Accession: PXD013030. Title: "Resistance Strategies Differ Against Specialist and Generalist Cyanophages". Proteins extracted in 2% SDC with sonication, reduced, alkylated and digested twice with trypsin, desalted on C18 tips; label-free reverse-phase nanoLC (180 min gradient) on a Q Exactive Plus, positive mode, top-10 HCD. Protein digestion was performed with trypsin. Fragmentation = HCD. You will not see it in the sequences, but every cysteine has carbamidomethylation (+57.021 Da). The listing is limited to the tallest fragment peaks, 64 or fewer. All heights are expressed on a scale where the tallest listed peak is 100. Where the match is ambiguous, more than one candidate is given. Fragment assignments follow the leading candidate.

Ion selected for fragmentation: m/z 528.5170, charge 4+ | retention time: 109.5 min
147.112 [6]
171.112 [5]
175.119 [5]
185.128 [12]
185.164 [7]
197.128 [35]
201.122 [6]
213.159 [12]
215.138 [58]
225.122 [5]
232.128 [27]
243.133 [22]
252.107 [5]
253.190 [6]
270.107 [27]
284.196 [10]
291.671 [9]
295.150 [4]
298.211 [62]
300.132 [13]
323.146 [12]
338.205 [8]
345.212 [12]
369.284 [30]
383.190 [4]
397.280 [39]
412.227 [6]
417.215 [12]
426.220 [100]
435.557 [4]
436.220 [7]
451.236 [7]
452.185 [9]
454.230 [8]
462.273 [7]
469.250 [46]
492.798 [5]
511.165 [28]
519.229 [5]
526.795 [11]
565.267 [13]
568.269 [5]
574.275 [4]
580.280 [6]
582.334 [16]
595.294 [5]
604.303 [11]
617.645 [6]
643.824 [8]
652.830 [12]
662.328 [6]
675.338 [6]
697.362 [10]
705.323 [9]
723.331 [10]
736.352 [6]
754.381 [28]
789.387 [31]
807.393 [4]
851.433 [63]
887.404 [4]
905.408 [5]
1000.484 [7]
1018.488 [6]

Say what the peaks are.
y1 +K 147.11, y4 +AGH 412.23, y5 +G 469.25, y6 +L 582.33, y6²⁺ 291.67, y7 +D 697.36, y8 +G 754.38, y9 +P 851.43, y9²⁺ 426.22, y13²⁺ 604.30, y14²⁺ +P 652.83, y14³⁺ 435.56, b2 +EI 243.13, b7 807.39, y9-H2O²⁺ 417.22, y13-H2O²⁺ 595.29, y14-H2O²⁺ 643.82, b2-H2O 225.12, b3-H2O 338.21, b6-H2O 675.34, b7-H2O 789.39, a2 215.14, int(LG) 171.11, int(HN) 252.11, int(PGD) 270.11, int(AHN) 323.15, int(PGDL) 383.19, int(EAHN) 452.19, int(PPTGT) 454.23

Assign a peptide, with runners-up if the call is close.
- EILEAHNPPTGTPGDLGAGHK (prob. 99%)

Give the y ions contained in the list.
y1, y4, y5, y6, y7, y8, y9, y13 and y14.

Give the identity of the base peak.
m/z 426.220: y9²⁺, the last 9 residues (PGDLGAGHK), charge 2+.